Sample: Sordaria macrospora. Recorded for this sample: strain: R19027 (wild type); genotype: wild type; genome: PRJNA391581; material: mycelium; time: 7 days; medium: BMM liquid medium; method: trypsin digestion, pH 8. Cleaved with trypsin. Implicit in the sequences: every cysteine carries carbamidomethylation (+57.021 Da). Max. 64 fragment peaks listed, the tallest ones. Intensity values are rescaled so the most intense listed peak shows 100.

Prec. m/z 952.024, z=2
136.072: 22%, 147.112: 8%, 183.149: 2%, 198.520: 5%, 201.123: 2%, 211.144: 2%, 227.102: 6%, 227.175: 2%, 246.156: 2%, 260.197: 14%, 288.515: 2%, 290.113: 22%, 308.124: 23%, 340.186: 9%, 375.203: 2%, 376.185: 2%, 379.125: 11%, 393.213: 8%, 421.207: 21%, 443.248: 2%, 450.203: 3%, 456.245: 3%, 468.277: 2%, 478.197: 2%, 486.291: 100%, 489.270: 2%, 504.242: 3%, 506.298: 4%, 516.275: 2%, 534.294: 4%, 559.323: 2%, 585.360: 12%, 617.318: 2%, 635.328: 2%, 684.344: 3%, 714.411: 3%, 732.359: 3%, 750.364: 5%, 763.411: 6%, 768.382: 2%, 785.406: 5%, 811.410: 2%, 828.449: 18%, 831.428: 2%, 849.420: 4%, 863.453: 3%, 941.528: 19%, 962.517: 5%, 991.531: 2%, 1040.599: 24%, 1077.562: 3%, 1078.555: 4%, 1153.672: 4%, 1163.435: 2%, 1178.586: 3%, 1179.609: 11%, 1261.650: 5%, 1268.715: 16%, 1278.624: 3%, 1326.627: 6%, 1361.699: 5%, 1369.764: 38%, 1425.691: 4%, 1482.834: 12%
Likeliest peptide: GSYLITDIVLNEVPEIK (0.99)
Molecular formula: C87H143N19O28 | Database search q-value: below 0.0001 | Protein match: Uncharacterized protein (SMACR_01967, A0A8S8ZPQ4) | Protein positions: 95-111 | Order not fixed by the main ion series: G1-Y3, P14-E15
Ions assigned:
| m/z | ion |
|---|---|
| 486.29 | y(4)+ |
| 1369.76 | y(12)+ |
| 1040.60 | y(9)+ |
| 308.12 | b(3)+ |
| 290.11 | b(3)-H2O+ |
| 421.21 | b(4)+ |
| 941.53 | y(8)+ |
| 828.45 | y(7)+ |
| 1268.72 | y(11)+ |
| 260.20 | y(2)+ |
| 585.36 | y(5)+ |
| 1482.83 | y(13)+ |
| 340.19 | internal PEI |
| 147.11 | y(1)+ |
| 393.21 | a(4)+ |
| 227.10 | internal PE |
| 750.36 | b(7)+ |
| 962.52 | b(9)+ |
| 506.30 | a(5)+ |
| 1153.67 | y(10)+ |
| 534.29 | b(5)+ |
| 714.41 | y(6)+ |
| 732.36 | b(7)-H2O+ |
| 456.25 | internal VLNE |
| 863.45 | b(8)+ |
| 468.28 | y(4)-H2O+ |
| 516.28 | b(5)-H2O+ |
| 811.41 | y(7)-NH3+ |
| 443.25 | internal LITD |
| 227.18 | internal LI |